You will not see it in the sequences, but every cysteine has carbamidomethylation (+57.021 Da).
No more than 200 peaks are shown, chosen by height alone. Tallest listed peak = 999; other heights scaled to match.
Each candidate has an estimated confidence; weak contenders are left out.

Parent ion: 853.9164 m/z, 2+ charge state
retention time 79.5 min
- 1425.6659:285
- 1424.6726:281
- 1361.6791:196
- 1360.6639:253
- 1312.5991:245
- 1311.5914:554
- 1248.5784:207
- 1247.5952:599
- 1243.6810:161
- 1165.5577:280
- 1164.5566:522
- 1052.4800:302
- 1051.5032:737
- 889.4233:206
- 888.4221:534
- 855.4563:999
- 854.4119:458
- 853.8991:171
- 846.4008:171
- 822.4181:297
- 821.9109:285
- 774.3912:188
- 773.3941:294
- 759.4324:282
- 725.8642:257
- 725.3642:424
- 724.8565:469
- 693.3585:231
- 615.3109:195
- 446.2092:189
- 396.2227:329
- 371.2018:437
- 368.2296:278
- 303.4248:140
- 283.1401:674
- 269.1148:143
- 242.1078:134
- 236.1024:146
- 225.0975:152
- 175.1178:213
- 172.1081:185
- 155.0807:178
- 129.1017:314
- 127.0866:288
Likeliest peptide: GPQIM[+15.9949]LYDASMISHK [99%]
Chemical formula: C74H119N19O23S2
Monoisotopic mass: 1705.8168 Da
Precursor mass error: +0.9 ppm
Matched intensity: 57%
Cleavages seen: 8 of 14
Neutral mass: 1705.818 Da
Order not shown by the fragments: G1-P2, A9-I12, S13-K15
Fragment ions: [(127.0866, "a2"), (129.1017, "y1-H2O"), (155.0807, "b2"), (225.0975, "SH internal"), (283.1401, "b3"), (368.2296, "a4"), (371.2018, "y3"), (396.2227, "b4"), (773.3941, "y7"), (774.3912, "y7 iso1"), (821.9109, "prec-CH4SO²⁺"), (822.4181, "prec-CH4SO²⁺ iso1"), (888.4221, "y8"), (889.4233, "y8 iso1"), (1051.5032, "y9"), (1164.5566, "y10"), (1165.5577, "y10 iso1"), (1247.5952, "y11-CH4SO"), (1311.5914, "y11"), (1312.5991, "y11 iso1"), (1424.6726, "y12"), (1425.6659, "y12 iso1")]

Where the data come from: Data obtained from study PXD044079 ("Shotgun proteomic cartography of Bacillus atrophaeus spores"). Material from Bacillus atrophaeus ATCC 9372 was analysed. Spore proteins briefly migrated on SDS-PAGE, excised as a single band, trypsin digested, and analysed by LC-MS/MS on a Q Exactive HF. Conditions of this sample: strain: ATCC 9372; material: spores; extract: SDS-PAGE single band, trypsin digest. The protein sample was treated with trypsin for digestion. The peptides were measured on Q Exactive HF.